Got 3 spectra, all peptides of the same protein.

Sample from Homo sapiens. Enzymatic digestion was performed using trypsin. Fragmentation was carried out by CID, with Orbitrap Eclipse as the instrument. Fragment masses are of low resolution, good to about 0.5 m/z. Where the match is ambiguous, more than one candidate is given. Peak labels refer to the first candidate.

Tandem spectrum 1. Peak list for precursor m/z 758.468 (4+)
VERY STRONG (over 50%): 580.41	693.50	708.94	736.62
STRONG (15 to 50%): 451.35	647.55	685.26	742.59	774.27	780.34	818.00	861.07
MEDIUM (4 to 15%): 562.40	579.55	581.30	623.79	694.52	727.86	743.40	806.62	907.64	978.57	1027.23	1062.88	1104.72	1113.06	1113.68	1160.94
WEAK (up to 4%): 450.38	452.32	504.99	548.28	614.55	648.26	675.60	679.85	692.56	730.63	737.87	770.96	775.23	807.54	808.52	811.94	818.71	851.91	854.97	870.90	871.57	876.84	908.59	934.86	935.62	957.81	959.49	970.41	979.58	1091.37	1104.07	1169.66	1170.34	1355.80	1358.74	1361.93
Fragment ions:
- 451.35: y1+ +K[TMTpro]
- 580.41: y2+ +E
- 693.50: y3+ +I
- 806.62: y4+ +L
- 907.64: y5+ +T
- 978.57: y6+ +A
- 623.79: b8+++
- 647.55: b9+++ +A
- 1027.23: b10++ +I
- 685.26: b10+++
- 1062.88: b11++ +A
- 708.94: b11+++
- 742.59: b12+++ +T
- 1169.66: b13++ +L
- 780.34: b13+++
- 861.07: b15+++ +IE
- 562.40: y2-H2O+
- 818.71: b2-H2O+
- 452.32: y1+ isotope
- 581.30: y2+ isotope
- 694.52: y3+ isotope
- 807.54: y4+ isotope
- 908.59: y5+ isotope
- 979.58: y6+ isotope
Assignment: [TMTpro]-VK[TMTpro]K[TMTpro]EDEVQAIATLIEK[TMTpro] (confident, 99%)

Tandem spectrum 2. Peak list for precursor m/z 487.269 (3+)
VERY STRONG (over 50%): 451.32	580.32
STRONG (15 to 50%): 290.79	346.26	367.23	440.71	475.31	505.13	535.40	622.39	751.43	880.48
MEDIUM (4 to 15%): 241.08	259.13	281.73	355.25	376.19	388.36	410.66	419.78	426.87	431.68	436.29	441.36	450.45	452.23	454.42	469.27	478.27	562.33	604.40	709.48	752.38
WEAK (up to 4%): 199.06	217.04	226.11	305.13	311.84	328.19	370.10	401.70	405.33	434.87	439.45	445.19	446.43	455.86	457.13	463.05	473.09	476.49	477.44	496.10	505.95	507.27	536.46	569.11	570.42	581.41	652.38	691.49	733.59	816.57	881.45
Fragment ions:
- 451.32: y1+ +K[TMTpro]
- 580.32: y2+ +E
- 290.79: y2++
- 709.48: y3+ +E
- 355.25: y3++
- 419.78: y4++ +E
- 436.29: b1+ +[TMTpro]-M
- 535.40: b2+ +V
- 622.39: b3+ +S
- 751.43: b4+ +E
- 376.19: b4++
- 880.48: b5+ +E
- 440.71: b5++
- 505.13: b6++ +E
- 604.40: b3-H2O+
- 367.23: b4-H2O++
- 452.23: y1+ isotope
- 536.46: b2+ isotope
- 581.41: y2+ isotope
- 752.38: b4+ isotope
- 881.45: b5+ isotope
Assignment: [TMTpro]-MVSEEEK[TMTpro] (confident, 99%)

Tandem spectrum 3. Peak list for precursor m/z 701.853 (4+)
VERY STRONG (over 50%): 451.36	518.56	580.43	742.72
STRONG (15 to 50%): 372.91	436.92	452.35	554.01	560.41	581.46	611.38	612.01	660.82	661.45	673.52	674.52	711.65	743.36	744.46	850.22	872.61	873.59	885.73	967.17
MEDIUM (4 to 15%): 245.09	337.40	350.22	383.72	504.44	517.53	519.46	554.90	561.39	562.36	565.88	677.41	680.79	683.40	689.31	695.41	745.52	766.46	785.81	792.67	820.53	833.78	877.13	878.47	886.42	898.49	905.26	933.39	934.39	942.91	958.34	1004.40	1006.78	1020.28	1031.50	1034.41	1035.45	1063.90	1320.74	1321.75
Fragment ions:
- 451.36: y1+ +K[TMTpro]
- 580.43: y2+ +E
- 695.41: y3+ +D
- 766.46: y4+ +A
- 383.72: y4++
- 742.72: y10++
- 792.67: y11++ +V
- 850.22: y12++ +D
- 885.73: y13++ +A
- 967.17: y14++ +Y
- 560.41: b3+ +[TMTpro]-AAL
- 673.52: b4+ +L
- 337.40: b4++
- 372.91: b5++ +A
- 872.61: b6+ +Q
- 436.92: b6++
- 518.56: b7++ +Y
- 554.01: b8++ +A
- 611.38: b9++ +D
- 1320.74: b10+ +V
- 660.82: b10++
- 711.65: b11++ +T
- 1020.28: b16++
- 677.41: y3-H2O+
- 878.47: y5-NH3+
- 452.35: y1+ isotope
- 561.39: b3+ isotope
- 581.46: y2+ isotope
- 674.52: b4+ isotope
- 873.59: b6+ isotope
- 1321.75: b10+ isotope
Assignment: [TMTpro]-AALLAQYADVTDEEDEADEK[TMTpro] (confident, 99%)

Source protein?
Coiled-coil domain-containing protein 43 (CCDC43, Q96MW1).

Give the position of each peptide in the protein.
VKKEDEVQAIATLIEK (94-109), MVSEEEK (119-125), AALLAQYADVTDEEDEADEK (129-148).

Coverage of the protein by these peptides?
43 of 224 amino acid residues (19%).